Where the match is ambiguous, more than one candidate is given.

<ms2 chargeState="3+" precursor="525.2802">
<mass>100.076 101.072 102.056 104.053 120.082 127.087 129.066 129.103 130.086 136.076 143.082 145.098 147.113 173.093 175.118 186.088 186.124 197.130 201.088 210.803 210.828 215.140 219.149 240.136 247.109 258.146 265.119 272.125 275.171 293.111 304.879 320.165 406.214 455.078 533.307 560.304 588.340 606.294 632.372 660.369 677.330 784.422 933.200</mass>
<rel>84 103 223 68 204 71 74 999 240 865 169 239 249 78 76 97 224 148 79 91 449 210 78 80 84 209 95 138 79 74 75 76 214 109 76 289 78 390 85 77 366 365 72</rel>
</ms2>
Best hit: ATGKPLSELAAEMQK
Posterior probability: 99%
Also possible: nothing close
Matched intensity: 49%
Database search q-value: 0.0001
Species: Bacillus subtilis
Precursor neutral mass: 1572.819 Da
Matched peaks:
* 147.113 = y1
* 275.171 = y2
* 406.214 = y3
* 606.294 = y5
* 677.330 = y6
* 173.093 = b2
* 784.422 = b8
* 129.103 = y1-H2O
* 130.086 = y1-NH3
* 258.146 = y2-NH3
* 145.098 = a2
* 272.125 = internal AAE
* 101.072 = imm. Q
* 102.056 = imm. E
* 104.053 = imm. M

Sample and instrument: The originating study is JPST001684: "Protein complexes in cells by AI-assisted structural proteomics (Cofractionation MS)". Organism(s): Bacillus subtilis subsp. subtilis str. 168. Conditions of this sample: strain: 168. The protein sample was treated with trypsin for digestion. The experiment used Q Exactive as its mass spectrometer.